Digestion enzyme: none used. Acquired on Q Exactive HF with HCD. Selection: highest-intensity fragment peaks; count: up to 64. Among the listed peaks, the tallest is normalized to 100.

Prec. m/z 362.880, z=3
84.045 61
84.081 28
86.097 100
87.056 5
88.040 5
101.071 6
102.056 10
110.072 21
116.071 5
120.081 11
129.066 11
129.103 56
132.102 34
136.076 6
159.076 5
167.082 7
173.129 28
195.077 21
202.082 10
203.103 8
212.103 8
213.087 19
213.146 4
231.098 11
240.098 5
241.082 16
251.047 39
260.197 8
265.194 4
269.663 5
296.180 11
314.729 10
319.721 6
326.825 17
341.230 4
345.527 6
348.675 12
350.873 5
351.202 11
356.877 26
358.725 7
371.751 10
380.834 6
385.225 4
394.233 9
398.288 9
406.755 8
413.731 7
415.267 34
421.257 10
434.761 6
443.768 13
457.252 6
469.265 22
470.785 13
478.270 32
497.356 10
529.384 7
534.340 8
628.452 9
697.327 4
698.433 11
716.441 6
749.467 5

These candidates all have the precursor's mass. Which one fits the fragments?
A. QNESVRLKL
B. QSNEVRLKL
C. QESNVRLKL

C = QESNVRLKL.

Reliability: secure, 99%
Peak annotations:
* 132.102 = y1
* 260.197 = y2
* 529.384 = y4
* 265.194 = y4^2+
* 628.452 = y5
* 314.729 = y5^2+
* 371.751 = y6^2+
* 415.267 = y7^2+
* 478.270 = b8^2+
* 406.755 = y7-NH3^2+
* 470.785 = y8-H2O^2+
* 240.098 = b2-H2O
* 241.082 = b2-NH3
* 697.327 = b6-NH3
* 348.675 = b6-H2O^2+
* 469.265 = b8-H2O^2+
* 101.071 = a1
* 356.877 = prec-H2O^3+
* 398.288 = int. RLK
* 457.252 = int. SNVR
* 497.356 = int. VRLK
* 84.045 = Imm-E-H2O
* 84.081 = Imm-K-NH3
* 86.097 = Imm-L/I
* 87.056 = Imm-N
* 102.056 = Imm-E